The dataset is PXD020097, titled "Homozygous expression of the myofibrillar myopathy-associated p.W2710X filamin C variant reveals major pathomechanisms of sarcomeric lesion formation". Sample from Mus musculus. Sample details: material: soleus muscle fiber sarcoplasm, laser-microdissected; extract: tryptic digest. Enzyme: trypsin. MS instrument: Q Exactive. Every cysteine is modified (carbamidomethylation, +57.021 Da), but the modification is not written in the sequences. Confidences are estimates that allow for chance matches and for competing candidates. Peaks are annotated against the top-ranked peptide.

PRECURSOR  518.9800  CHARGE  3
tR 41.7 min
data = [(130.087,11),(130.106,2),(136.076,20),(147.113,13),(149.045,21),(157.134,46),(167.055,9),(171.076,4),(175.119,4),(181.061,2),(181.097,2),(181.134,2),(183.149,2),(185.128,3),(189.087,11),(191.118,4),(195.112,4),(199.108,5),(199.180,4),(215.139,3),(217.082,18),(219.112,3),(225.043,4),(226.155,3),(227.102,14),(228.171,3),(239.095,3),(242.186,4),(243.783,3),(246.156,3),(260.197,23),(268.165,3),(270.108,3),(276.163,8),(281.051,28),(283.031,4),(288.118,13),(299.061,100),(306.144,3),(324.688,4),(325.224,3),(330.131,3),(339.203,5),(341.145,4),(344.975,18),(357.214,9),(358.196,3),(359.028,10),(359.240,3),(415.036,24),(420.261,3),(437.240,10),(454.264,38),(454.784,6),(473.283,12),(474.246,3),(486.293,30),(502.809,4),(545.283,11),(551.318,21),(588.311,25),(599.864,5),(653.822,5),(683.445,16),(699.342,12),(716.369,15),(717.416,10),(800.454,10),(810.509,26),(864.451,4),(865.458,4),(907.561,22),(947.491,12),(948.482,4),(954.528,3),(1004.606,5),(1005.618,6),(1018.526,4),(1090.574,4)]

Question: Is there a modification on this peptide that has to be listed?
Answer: No modification to report.

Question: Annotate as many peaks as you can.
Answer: 147.11 -> y1, 260.20 -> y2, 486.29 -> y4, 810.51 -> y7, 907.56 -> y8, 1004.61 -> y9, 502.81 -> y9^2+, 599.86 -> y11^2+, 228.17 -> b2, 357.21 -> b3, 454.26 -> b4, 551.32 -> b5, 276.16 -> b5^2+, 324.69 -> b6^2+, 130.09 -> y1-17, 242.19 -> y2-18, 339.20 -> b3-18, 437.24 -> b4-17, 325.22 -> int PKV, 420.26 -> int PPPK, 1005.62 -> y9 isotope

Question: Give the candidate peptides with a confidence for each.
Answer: KVEPPPPPKVPEIK
Conf.: 99%
Close rivals: none found

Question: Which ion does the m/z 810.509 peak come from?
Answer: m/z 810.509 is due to y7, that is, the last 7 residues (PKVPEIK), charge 1+.

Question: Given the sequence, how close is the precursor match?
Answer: That is an error of 0.0 ppm, since the calculated m/z is 518.9800.